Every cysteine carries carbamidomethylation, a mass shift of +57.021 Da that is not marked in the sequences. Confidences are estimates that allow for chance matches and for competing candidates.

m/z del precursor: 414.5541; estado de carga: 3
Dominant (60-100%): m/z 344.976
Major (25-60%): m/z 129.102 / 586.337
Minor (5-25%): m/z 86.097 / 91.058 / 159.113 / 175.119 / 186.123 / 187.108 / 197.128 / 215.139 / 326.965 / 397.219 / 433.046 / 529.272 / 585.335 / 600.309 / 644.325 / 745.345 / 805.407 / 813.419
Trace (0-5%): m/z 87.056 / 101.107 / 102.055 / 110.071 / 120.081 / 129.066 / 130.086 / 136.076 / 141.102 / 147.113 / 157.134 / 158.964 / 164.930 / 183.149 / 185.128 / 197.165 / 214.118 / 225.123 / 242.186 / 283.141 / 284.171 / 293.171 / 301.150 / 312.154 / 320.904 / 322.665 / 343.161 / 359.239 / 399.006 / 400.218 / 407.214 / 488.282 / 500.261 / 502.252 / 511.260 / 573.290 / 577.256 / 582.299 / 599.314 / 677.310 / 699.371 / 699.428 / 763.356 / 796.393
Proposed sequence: EISVNVASGTHK - confident
Elemental formula: C52H88N16O19
Share of listed intensity explained: 25%
Backbone bonds with an ion: 7 of 11
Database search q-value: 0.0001
Protein match: ABC transporter ATP-binding protein (NCAV_1275, A0A2K5AS24)
Species: Candidatus Nitrosocaldus
Measured neutral mass: 1240.640 Da
Peak labels: 129.102: y1-H2O | 600.309: y6 | 86.097: imm. L/I | 529.272: y5 | 813.419: y8 | 215.139: a2 | 147.113: y1 | 407.214: y8++ | 87.056: imm. N | 284.171: y2 | 110.071: imm. H | 582.299: y6-H2O | 511.260: y5-H2O | 312.154: b3-H2O | 699.371: y7 | 225.123: b2-H2O | 102.055: a1 | 101.107: imm. K | 500.261: y10++ | 796.393: y8-NH3 | 130.086: y1-NH3

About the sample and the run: Organism(s): Candidatus Nitrosocaldus cavascurensis. The sample: material: cell membrane fraction; medium: freshwater medium with 1 mM ammonium chloride and 1 mM pyruvate; setting: bioreactor batch culture at 68 °C, pH 7.0; extract: n-dodecyl-beta-D-maltoside solubilized membrane proteins, blue-native PAGE gel bands. Cleavage enzyme: trypsin. The mass spectrometer used for acquisition was Q Exactive HF. Processing: isotope clusters collapsed and converted to charge 1; other peaks left as measured.